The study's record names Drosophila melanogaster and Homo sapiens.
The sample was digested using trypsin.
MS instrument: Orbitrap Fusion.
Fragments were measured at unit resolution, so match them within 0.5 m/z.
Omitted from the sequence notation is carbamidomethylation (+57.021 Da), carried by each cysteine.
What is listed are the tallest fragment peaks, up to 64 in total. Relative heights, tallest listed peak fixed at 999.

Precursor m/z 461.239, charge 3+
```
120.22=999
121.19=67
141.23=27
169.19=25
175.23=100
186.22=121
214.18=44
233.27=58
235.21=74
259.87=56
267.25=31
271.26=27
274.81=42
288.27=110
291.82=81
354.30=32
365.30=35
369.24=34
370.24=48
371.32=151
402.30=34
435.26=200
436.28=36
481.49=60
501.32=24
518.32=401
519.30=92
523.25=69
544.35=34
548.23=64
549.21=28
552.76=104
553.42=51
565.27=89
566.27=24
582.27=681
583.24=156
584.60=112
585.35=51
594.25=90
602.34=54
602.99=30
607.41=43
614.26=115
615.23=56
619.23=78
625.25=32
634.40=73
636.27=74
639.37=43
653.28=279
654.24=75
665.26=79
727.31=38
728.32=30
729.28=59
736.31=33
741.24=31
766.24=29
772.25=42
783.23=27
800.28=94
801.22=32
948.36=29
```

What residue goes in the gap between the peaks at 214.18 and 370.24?
Difference 156.06, in line with arginine (R) (residue mass 156.10).

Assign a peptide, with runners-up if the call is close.
NVRPDAFFM[Oxidation]LR [0.99]

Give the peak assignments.
120.22 [imm(F)]; 175.23 [y1]; 214.18 [b2]; 288.27 [y2]; 291.82 [b5^2 or y4^2]; 365.30 [y5^2]; 370.24 [b3]; 435.26 [y3]; 436.28 [y3 M+1]; 565.27 [y4-17 or b5-17]; 582.27 [y4 or b5]; 584.60 [y9^2]; 634.40 [y10^2]; 653.28 [b6]; 654.24 [b6 M+1]; 729.28 [y5]; 800.28 [b7 or y6]

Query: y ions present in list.
y1, y2, y3, y5, y9 and y10.